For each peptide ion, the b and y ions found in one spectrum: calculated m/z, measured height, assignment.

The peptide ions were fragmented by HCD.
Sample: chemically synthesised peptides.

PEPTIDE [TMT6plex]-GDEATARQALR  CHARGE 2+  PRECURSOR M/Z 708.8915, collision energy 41
175.119;100.0 [y1]
287.192;10.0 [b1]
288.203;8.0 [y2]
359.240;10.0 [y3]
402.219;68.0 [b2]
443.764;18.0 [y8^2]
465.746;24.0 [b7^2]
487.299;19.0 [y4]
508.286;47.0 [y9^2]
529.775;9.0 [b8^2]
531.261;32.0 [b3]
565.294;20.0 [b9^2]
565.799;7.0 [y10^2]
602.298;25.0 [b4]
621.836;16.0 [b10^2]
643.400;4.0 [y5]
703.346;28.0 [b5]
774.383;19.0 [b6]
886.522;6.0 [y8]
930.484;4.0 [b7]
1015.564;14.0 [y9]
1058.543;4.0 [b8]

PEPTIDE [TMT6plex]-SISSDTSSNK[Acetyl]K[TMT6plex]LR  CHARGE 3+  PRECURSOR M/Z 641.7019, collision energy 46
175.119;88.0 [y1]
288.203;16.0 [y2]
317.202;100.0 [b1]
323.234;3.0 [y3^2]
408.287;5.0 [y4^2]
430.286;43.0 [b2]
465.308;2.0 [y5^2]
508.824;3.0 [y6^2]
517.318;30.0 [b3]
552.340;3.0 [y7^2]
602.864;13.0 [y8^2]
604.350;16.0 [b4]
645.461;4.0 [y3]
719.377;55.0 [b5]
747.410;4.0 [y11^2]
803.952;1.0 [y12^2]
815.566;3.0 [y4]
820.425;7.0 [b6]
874.993;3.0 [b12^2]
907.457;4.0 [b7]
994.489;2.0 [b8]
1016.641;4.0 [y6]
1103.673;3.0 [y7]
1108.532;5.0 [b9]
1204.721;4.0 [y8]
1278.637;2.0 [b10]
1406.780;2.0 [y10]

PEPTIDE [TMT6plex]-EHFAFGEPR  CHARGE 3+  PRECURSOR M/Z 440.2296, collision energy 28
175.119;4.0 [y1]
248.639;22.0 [b2^2]
272.172;48.0 [y2]
303.156;4.0 [y5^2]
322.174;48.0 [b3^2]
357.692;38.0 [b4^2]
359.213;14.0 [b1]
401.214;2.0 [y3]
412.208;1.0 [y7^2]
431.226;4.0 [b5^2]
458.236;31.0 [y4]
459.737;6.0 [b6^2]
496.272;100.0 [b2]
524.258;5.0 [b7^2]
605.304;55.0 [y5]
643.340;7.0 [b3]
676.341;36.0 [y6]
714.377;8.0 [b4]
823.410;4.0 [y7]

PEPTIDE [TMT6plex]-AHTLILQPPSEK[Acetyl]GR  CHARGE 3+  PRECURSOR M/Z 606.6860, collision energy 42
175.119;13.0 [y1]
219.637;18.0 [b2^2]
232.140;6.0 [y2]
270.161;82.0 [b3^2]
301.207;19.0 [b1]
326.703;60.0 [b4^2]
358.190;24.0 [y6^2]
383.245;20.0 [b5^2]
402.246;26.0 [y3]
406.717;22.0 [y7^2]
438.266;52.0 [b2]
531.289;8.0 [y4]
539.314;76.0 [b3]
618.321;27.0 [y5]
652.398;77.0 [b4]
715.373;67.0 [y6]
765.482;32.0 [b5]
812.426;100.0 [y7]
878.566;9.0 [b6]
940.485;5.0 [y8]
1006.625;2.0 [b7]
1053.569;5.0 [y9]
1166.653;1.0 [y10]

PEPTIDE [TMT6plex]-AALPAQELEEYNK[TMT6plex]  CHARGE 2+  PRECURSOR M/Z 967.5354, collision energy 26
301.207;13.0 [b1]
372.244;37.0 [b2]
376.276;8.0 [y1]
485.328;100.0 [b3]
490.319;9.0 [y2]
582.381;2.0 [b4]
653.382;14.0 [y3]
725.375;9.0 [y10^2]
781.477;6.0 [b6]
781.917;3.0 [y11^2]
782.425;12.0 [y4]
910.520;8.0 [b7]
911.467;8.0 [y5]
1023.604;5.0 [b8]
1024.551;9.0 [y6]
1152.646;5.0 [b9]
1153.594;8.0 [y7]
1281.689;10.0 [b10]
1352.690;4.0 [y9]
1444.752;3.0 [b11]
1449.742;65.0 [y10]
1558.795;3.0 [b12]
1562.826;6.0 [y11]
1633.864;5.0 [y12]

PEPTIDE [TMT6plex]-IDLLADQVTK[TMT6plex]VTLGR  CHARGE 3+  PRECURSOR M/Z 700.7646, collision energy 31
232.140;2.0 [y2]
343.254;9.0 [b1]
345.224;2.0 [y3]
446.272;4.0 [y4]
451.803;2.0 [y6^2]
458.281;23.0 [b2]
502.327;5.0 [y7^2]
545.341;3.0 [y5]
551.861;3.0 [y8^2]
571.365;9.0 [b3]
615.890;100.0 [y9^2]
673.404;5.0 [y10^2]
684.449;11.0 [b4]
708.922;8.0 [y11^2]
755.486;8.0 [b5]
765.464;5.0 [y12^2]
778.477;11.0 [b10^2]
822.006;39.0 [y13^2]
828.011;9.0 [b11^2]
870.513;54.0 [b6]
878.535;7.0 [b12^2]
879.520;23.0 [y14^2]
902.598;2.0 [y6]
935.077;6.0 [b13^2]
963.587;15.0 [b14^2]
998.572;8.0 [b7]
1003.646;7.0 [y7]
1097.640;3.0 [b8]
1102.715;2.0 [y8]
1416.837;2.0 [y11]

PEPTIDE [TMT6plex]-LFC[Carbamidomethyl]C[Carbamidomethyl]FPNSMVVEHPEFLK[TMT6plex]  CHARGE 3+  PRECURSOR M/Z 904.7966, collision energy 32
343.254;8.0 [b1]
376.276;14.0 [y1]
431.765;8.0 [y5^2]
489.360;8.0 [y2]
490.323;4.0 [b2]
500.295;15.0 [y6^2]
564.816;3.0 [y7^2]
636.428;13.0 [y3]
650.353;4.0 [b3]
663.885;3.0 [y9^2]
765.471;9.0 [y4]
810.384;8.0 [b4]
862.524;100.0 [y5]
878.469;5.0 [y13^2]
925.933;11.0 [b13^2]
952.003;1.0 [y14^2]
957.452;29.0 [b5]
999.582;9.0 [y6]
1032.018;1.0 [y15^2]
1038.981;1.0 [b15^2]
1112.515;2.0 [b16^2]
1128.625;6.0 [y7]
1168.548;3.0 [b7]
1185.568;1.0 [y17^2]
1227.693;4.0 [y8]
1255.580;3.0 [b8]
1326.762;1.0 [y9]
1386.621;4.0 [b9]
1485.689;3.0 [b10]
1584.757;2.0 [b11]
1713.800;4.0 [b12]

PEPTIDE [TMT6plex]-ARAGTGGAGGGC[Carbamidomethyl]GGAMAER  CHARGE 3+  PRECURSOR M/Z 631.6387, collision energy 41
175.119;100.0 [y1]
229.158;8.0 [b2^2]
301.207;7.0 [b1]
304.162;11.0 [y2]
372.222;2.0 [b6^2]
375.199;17.0 [y3]
400.732;9.0 [b7^2]
436.251;12.0 [b8^2]
457.308;3.0 [b2]
464.762;15.0 [b9^2]
493.272;19.0 [b10^2]
506.239;16.0 [y4]
521.783;15.0 [b11^2]
577.276;10.0 [y5]
601.799;13.0 [b12^2]
630.309;21.0 [b13^2]
634.298;19.0 [y6]
658.820;43.0 [b14^2]
691.319;50.0 [y7]
694.339;10.0 [b15^2]
743.436;2.0 [b6]
800.458;9.0 [b7]
851.350;10.0 [y8]
871.495;4.0 [b8]
908.371;9.0 [y9]
928.516;5.0 [b9]
965.393;9.0 [y10]
985.538;3.0 [b10]
1022.414;18.0 [y11]
1042.559;5.0 [b11]
1093.451;4.0 [y12]
1316.633;3.0 [b14]

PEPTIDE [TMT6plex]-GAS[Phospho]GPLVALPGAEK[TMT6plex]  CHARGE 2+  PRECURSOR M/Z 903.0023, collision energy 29
287.192;6.0 [b1]
358.229;14.0 [b2]
376.276;27.0 [y1]
505.318;8.0 [y2]
525.227;7.0 [b3]
576.355;3.0 [y3]
582.249;3.0 [b4]
633.377;4.0 [y4]
730.430;100.0 [y5]
792.385;4.0 [b6]
843.514;23.0 [y6]
891.454;15.0 [b7]
914.551;34.0 [y7]
962.491;8.0 [b8]
1013.619;8.0 [y8]
1075.575;11.0 [b9]
1223.756;7.0 [y10]
1280.778;16.0 [y11]
1429.729;1.0 [b13]
1447.776;1.0 [y12]

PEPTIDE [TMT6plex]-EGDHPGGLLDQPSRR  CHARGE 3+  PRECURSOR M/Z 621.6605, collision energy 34
175.119;46.0 [y1]
258.156;5.0 [y4^2]
322.185;22.0 [y5^2]
331.220;6.0 [y2]
334.664;14.0 [b4^2]
359.213;10.0 [b1]
379.699;2.0 [y6^2]
411.701;10.0 [b6^2]
416.234;5.0 [b2]
418.252;1.0 [y3]
440.212;22.0 [b7^2]
492.783;8.0 [y8^2]
496.754;7.0 [b8^2]
515.305;6.0 [y4]
521.294;2.0 [y9^2]
531.261;100.0 [b3]
549.804;3.0 [y10^2]
553.296;11.0 [b9^2]
598.331;20.0 [y11^2]
610.809;6.0 [b10^2]
643.363;11.0 [y5]
666.860;15.0 [y12^2]
668.320;45.0 [b4]
752.884;2.0 [y14^2]
758.390;4.0 [y6]
822.394;1.0 [b6]
844.931;4.0 [b14^2]
871.474;2.0 [y7]
879.416;2.0 [b7]
992.500;2.0 [b8]
1041.580;2.0 [y9]
1098.601;4.0 [y10]
1105.584;1.0 [b9]
1195.654;3.0 [y11]
1220.611;8.0 [b10]

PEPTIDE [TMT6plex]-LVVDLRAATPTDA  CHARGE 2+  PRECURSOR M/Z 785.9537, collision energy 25
343.254;23.0 [b1]
403.182;20.0 [y4]
442.323;13.0 [b2]
463.305;4.0 [b6^2]
498.824;2.0 [b7^2]
504.230;4.0 [y5]
534.342;4.0 [b8^2]
541.391;6.0 [b3]
584.866;12.0 [b9^2]
646.304;1.0 [y7]
656.418;100.0 [b4]
683.916;5.0 [b11^2]
741.430;97.0 [b12^2]
769.502;1.0 [b5]
915.489;62.0 [y9]
1030.516;2.0 [y10]
1067.677;2.0 [b8]
1129.585;5.0 [y11]
1168.725;5.0 [b9]
1228.653;6.0 [y12]

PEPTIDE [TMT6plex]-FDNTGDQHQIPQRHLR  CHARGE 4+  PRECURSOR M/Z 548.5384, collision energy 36
175.119;52.8 [y1]
288.203;7.6 [y2]
377.239;15.1 [b1]
395.564;32.1 [y9^3]
403.741;50.9 [y6^2]
425.262;15.1 [y3]
460.283;30.2 [y7^2]
476.592;3.8 [y11^3]
492.266;73.6 [b2]
495.599;3.8 [y12^3]
524.312;100.0 [y8^2]
529.282;15.1 [y13^3]
572.765;5.7 [b8^2]
592.842;94.3 [y9^2]
606.308;67.9 [b3]
636.794;7.6 [b9^2]
656.871;45.3 [y10^2]
707.356;18.9 [b4]
714.384;30.2 [y11^2]
742.895;47.2 [y12^2]
764.378;13.2 [b5]
793.419;9.4 [y13^2]
806.474;9.4 [y6]
850.440;3.8 [y14^2]
879.405;79.2 [b6]
907.954;5.7 [y15^2]
1007.463;26.4 [b7]

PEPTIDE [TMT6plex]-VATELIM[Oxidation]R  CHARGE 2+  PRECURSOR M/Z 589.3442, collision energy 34
175.119;52.0 [y1]
322.154;1.0 [y2]
329.239;35.0 [b1]
400.276;17.0 [b2]
501.323;16.0 [b3]
630.366;100.0 [b4]
743.450;97.0 [b5]
778.413;2.0 [y6]
849.450;4.0 [y7]
856.534;36.0 [b6]
1003.570;3.0 [b7]

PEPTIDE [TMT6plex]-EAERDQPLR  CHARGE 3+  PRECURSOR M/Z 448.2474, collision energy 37
175.119;100.0 [y1]
288.203;7.0 [y2]
359.213;16.0 [b1]
385.256;29.0 [y3]
415.714;24.0 [b5^2]
430.250;23.0 [b2]
479.743;39.0 [b6^2]
492.765;13.0 [y8^2]
513.314;15.0 [y4]
528.270;7.0 [b7^2]
559.292;18.0 [b3]
584.812;6.0 [b8^2]
628.341;14.0 [y5]
715.394;8.0 [b4]